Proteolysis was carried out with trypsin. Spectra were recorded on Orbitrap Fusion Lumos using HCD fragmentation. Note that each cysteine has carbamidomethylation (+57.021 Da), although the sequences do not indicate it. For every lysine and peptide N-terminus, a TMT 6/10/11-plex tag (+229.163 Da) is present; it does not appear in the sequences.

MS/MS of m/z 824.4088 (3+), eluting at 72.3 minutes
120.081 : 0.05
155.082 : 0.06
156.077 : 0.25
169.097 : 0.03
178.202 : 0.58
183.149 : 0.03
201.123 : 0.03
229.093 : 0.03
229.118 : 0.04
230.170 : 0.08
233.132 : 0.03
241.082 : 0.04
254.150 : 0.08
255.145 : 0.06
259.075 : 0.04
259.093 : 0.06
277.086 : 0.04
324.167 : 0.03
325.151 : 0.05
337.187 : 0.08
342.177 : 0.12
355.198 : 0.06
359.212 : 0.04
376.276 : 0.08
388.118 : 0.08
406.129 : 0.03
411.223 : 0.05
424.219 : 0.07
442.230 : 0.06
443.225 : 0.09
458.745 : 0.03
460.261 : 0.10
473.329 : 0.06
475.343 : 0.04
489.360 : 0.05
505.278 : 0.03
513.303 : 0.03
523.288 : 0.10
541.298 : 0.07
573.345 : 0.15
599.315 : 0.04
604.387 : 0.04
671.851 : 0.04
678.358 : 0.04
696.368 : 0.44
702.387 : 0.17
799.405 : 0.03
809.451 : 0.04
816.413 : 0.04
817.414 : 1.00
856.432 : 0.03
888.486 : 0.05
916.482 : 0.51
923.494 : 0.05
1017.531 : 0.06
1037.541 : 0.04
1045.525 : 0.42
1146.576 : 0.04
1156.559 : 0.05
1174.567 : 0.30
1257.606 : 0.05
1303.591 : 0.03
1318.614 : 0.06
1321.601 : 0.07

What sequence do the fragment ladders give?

Precursor m/z 824.4088 at 3+ works out to 2470.205 Da neutral mass.

y ions in order from the C-terminus, measured from water plus a proton (19.018):
y1 156.077: +137.059 = H
y2 255.145: +99.068 = V
y3 342.177: +87.032 = S
y4 443.225: +101.048 = T
y 599.315: +156.090 = a gap consistent with R, or G + V
y 696.368: +97.053 = P
y 809.451: +113.083 = L/I
y 923.494: +114.043 = N
y 1037.541: +114.047 = N
From the last y ion up to MH+: 1433.67 = unidentified residues

b ladder, starting at 1.007 for a proton, read from the N-terminus:
b1 359.212: +358.205 = E with the terminal +229.16
b2 460.261: +101.049 = T
b3 573.345: +113.084 = L/I
b4 702.387: +129.042 = E
b5 817.414: +115.027 = D
b6 916.482: +99.068 = V
b7 1045.525: +129.043 = E
b8 1174.567: +129.042 = E
b9 1321.601: +147.034 = M(+15.99)

b 1321.601 plus y 1037.541 differs from the neutral mass plus two protons by 113.08 = L/I

Together the steps give ETLEDVEEM[Oxidation]LNNLP[156.090 Da]TSVH, with each open stretch written as its mass. L stands for leucine or isoleucine, which have the same mass.

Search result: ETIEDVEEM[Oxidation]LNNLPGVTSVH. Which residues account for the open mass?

The gap of 156.090 is GV, calculated 156.090.
Whole peptide: calculated 2470.210 Da, measured 2470.205.

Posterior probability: 0.99
Peaks accounted for:
m/z 817.414: b5
m/z 916.482: b6
m/z 696.368: y7
m/z 1045.525: b7
m/z 1174.567: b8
m/z 156.077: y1
m/z 702.387: b4
m/z 573.345: b3
m/z 342.177: y3
m/z 460.261: b2
m/z 443.225: y4
m/z 230.170: intact tag
m/z 388.118: internal EEM[Oxidation]-H2O
m/z 254.150: internal PGV
m/z 1321.601: b9
m/z 541.298: internal PGVTSV
m/z 155.082: internal PG
m/z 259.093: internal EE
m/z 355.198: internal PGVT
m/z 1017.531: a7
m/z 442.230: internal PGVTS
m/z 255.145: y2
m/z 1156.559: b8-H2O
m/z 1257.606: b9-CH4SO
m/z 888.486: a6
m/z 923.494: y9
m/z 259.075: internal EM[Oxidation]-H2O
m/z 359.212: b1
m/z 1037.541: y10
m/z 277.086: internal EM[Oxidation]
m/z 241.082: internal EE-H2O
m/z 678.358: y7-H2O
m/z 229.118: internal VE
m/z 1146.576: a8
m/z 809.451: y8
m/z 599.315: y6
m/z 799.405: b5-H2O
m/z 229.093: internal NN
m/z 1303.591: b9-H2O
m/z 201.123: internal VT
m/z 324.167: y3-H2O
m/z 406.129: internal EEM[Oxidation]